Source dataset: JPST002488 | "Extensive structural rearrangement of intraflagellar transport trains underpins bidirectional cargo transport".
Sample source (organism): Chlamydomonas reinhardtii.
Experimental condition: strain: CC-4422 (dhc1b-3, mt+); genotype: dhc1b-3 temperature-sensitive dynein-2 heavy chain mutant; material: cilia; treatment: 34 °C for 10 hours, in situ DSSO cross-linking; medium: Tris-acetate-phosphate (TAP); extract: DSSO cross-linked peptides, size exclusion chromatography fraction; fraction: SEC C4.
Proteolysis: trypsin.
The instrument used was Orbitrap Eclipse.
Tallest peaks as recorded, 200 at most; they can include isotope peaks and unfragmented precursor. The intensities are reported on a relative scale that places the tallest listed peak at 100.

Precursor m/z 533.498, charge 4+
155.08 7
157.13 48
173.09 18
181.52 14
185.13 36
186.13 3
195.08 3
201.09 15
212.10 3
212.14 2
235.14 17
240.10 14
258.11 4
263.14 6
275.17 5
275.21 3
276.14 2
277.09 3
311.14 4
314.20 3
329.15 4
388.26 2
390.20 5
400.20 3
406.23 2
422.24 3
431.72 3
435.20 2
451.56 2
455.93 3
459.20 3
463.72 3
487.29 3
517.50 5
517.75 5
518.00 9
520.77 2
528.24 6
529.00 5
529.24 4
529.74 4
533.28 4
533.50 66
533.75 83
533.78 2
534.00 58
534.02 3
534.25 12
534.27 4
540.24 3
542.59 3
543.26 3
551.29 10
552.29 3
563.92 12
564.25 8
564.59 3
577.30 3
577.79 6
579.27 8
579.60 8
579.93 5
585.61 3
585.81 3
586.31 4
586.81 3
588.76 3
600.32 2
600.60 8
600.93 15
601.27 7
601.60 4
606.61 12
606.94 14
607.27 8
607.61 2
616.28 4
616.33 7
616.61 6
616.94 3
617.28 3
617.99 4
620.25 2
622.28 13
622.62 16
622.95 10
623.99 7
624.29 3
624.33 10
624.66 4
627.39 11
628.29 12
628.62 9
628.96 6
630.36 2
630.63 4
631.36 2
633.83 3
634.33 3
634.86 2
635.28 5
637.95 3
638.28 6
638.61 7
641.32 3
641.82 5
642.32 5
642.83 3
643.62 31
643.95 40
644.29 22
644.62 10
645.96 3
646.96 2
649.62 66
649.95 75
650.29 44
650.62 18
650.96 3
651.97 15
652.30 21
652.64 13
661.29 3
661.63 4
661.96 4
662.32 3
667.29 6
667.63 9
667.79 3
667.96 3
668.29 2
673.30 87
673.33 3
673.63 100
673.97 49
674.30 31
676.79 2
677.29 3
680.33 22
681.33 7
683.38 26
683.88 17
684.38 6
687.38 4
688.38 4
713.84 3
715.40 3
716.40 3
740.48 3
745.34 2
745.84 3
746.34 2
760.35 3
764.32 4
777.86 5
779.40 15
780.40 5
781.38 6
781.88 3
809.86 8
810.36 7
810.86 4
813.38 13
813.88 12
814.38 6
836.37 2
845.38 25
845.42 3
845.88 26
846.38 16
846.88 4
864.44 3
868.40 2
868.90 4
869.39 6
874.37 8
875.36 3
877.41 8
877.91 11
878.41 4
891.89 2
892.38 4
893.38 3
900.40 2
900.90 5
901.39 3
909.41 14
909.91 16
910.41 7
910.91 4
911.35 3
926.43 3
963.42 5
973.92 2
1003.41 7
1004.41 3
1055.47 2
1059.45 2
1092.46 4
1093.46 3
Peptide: LAEQAERYDEM[+15.9949]VEEM[+15.9949]KK
Confidence in the match: very high, 99%
Mods: oxidation on M11 and oxidation on M15
Theoretical neutral mass: 2129.9609 Da
Intensity explained: 65%
Bond coverage: 13 of 16
Protein: 14-3-3-like protein (P52908)
Organism: Chlamydomonas reinhardtii
Stretches of unproven order: R7-D9
Annotated peaks: a2 157.13, internal AE-CO 173.09, b2 185.13, b2 iso1 186.13, internal AE 201.09, internal EQ-H2O 240.10, internal EQ 258.11, y2 275.21, internal M[+15.9949]K 276.14, internal EM[+15.9949] 277.09, internal AEQ-H2O 311.14, internal AEQ 329.15, y6^2+ 390.20, y3 422.24, y7-CH4SO^2+ 431.72, internal RYD 435.20, y7^2+ 463.72, y4-CH4SO 487.29, p-CH4SO^4+ 517.50, p-CH4SO^4+ iso1 517.75, p-CH4SO^4+ iso2 518.00, y8^2+ 528.24, p-H2O^4+ 529.00, p-H2O^4+ iso1 529.24, b9-H2O^2+ 529.74, y4-H2O 533.28, p^4+ 533.50, p^4+ iso1 533.75, p^4+ iso2 534.00, p^4+ iso3 534.25, y12^3+ 540.24, y4 551.29, y4 iso1 552.29, y13^3+ 563.92, y13^3+ iso1 564.25, y13^3+ iso2 564.59, y14^3+ 606.61, y14^3+ iso1 606.94, y14^3+ iso2 607.27, y14^3+ iso3 607.61, y5-CH4SO 616.33, b6-H2O 624.29, y15^3+ 649.62, y15^3+ iso1 649.95, y15^3+ iso2 650.29, y15^3+ iso3 650.62, y5-H2O 662.32, y16^3+ 673.30, y16^3+ iso1 673.63, y16^3+ iso2 673.97, y16^3+ iso3 674.30, b11^2+ 676.79, b11^2+ iso1 677.29, y5 680.33, y5 iso1 681.33, y6-CH4SO 715.40, y6-CH4SO iso1 716.40, y11^2+ 745.34, y11^2+ iso1 745.84, y11^2+ iso2 746.34, y12-CH4SO^2+ 777.86, y6 779.40, y6 iso1 780.40, b7-NH3 781.38, y12^2+ 809.86, y12^2+ iso1 810.36, y12^2+ iso2 810.86, y13-CH4SO^2+ 813.38, y13-CH4SO^2+ iso1 813.88, y13-CH4SO^2+ iso2 814.38, y13-H2O^2+ 836.37, y13^2+ 845.38, y13^2+ iso1 845.88, y13^2+ iso2 846.38, y13^2+ iso3 846.88, y14-CH4SO^2+ 877.41, y14-CH4SO^2+ iso1 877.91, y14-CH4SO^2+ iso2 878.41, y14-H2O^2+ 900.40, y14-NH3^2+ 900.90, y14-NH3^2+ iso1 901.39, y14^2+ 909.41, y14^2+ iso1 909.91, y14^2+ iso2 910.41, y14^2+ iso3 910.91, y7 926.43, y15^2+ 973.92, y8 1055.47